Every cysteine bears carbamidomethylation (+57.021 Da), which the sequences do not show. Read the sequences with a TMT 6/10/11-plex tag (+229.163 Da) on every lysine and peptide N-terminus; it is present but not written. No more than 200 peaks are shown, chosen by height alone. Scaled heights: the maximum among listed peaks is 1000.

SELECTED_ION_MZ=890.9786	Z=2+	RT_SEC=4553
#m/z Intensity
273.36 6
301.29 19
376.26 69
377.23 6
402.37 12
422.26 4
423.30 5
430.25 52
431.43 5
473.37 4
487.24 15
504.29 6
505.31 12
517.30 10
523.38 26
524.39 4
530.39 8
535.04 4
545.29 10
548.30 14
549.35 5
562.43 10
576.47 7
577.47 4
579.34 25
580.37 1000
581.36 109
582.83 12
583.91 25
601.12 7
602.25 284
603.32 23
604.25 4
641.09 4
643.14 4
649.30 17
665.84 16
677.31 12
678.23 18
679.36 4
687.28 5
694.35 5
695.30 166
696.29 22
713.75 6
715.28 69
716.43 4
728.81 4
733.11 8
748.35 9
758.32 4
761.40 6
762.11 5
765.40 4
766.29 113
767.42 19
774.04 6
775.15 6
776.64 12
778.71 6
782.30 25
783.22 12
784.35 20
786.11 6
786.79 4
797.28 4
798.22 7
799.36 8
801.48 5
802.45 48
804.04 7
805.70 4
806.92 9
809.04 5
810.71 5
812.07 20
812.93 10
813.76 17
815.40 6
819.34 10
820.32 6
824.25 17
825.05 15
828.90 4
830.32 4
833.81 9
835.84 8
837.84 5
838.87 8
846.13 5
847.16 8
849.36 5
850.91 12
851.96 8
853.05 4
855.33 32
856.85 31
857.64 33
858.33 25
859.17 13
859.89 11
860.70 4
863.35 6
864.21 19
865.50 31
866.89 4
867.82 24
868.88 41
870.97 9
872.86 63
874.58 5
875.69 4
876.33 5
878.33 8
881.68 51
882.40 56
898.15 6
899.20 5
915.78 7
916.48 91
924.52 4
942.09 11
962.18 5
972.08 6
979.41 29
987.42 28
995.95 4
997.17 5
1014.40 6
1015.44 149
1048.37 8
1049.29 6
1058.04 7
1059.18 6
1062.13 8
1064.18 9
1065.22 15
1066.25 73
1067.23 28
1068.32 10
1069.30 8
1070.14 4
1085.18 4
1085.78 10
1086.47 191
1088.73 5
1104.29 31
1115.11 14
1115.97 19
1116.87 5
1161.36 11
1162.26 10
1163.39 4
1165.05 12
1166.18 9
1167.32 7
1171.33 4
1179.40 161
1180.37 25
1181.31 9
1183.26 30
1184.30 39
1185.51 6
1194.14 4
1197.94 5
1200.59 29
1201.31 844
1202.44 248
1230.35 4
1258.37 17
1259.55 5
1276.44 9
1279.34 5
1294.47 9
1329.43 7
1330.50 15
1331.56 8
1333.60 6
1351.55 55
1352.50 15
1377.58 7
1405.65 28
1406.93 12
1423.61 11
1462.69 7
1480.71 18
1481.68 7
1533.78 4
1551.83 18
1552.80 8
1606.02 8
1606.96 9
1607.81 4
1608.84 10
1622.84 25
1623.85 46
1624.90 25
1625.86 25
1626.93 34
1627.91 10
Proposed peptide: AEGDISNVAN(+0.98)GFK
P(correct): 0.98
Modified residues: deamidation on N10
Formula: C72[13C]8H127N17[15N]2O26
Share of listed intensity explained: 66%
Cleavages seen: 10 of 12
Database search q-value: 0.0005
Protein match: Ataxin-10 (ATXN10, Q9UBB4)
Species: Homo sapiens
Residues whose order the peaks leave open: A1-E2, G3-D4
Fragment matches: 376.26 -> y1; 377.23 -> y1 13C; 430.25 -> b2; 431.43 -> b2 13C; 523.38 -> y2; 524.39 -> y2 13C; 580.37 -> y3; 581.36 -> y3 13C; 602.25 -> b4; 603.32 -> b4 13C; 695.30 -> y4; 696.29 -> y4 13C; 715.28 -> b5; 716.43 -> b5 13C; 766.29 -> y5; 767.42 -> y5 13C; 802.45 -> b6; 865.50 -> y6; 916.48 -> b7; 979.41 -> y7; 987.42 -> a8; 1015.44 -> b8; 1086.47 -> b9; 1179.40 -> y9; 1180.37 -> y9 13C; 1201.31 -> b10; 1202.44 -> b10 13C; 1351.55 -> y11; 1352.50 -> y11 13C; 1405.65 -> b12

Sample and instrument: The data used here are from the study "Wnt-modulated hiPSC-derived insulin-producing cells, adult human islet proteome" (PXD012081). The sample was prepared from Homo sapiens. The sample: run type: fraction series; material: hiPSC-derived pancreatic endocrine cells and adult pancreatic islets (mixed in TMT pool); extract: basic pH reversed-phase peptide fraction. The protease here was trypsin. Fragmentation: CID; instrument: Orbitrap Fusion. Fragment m/z values are accurate only to about 0.5.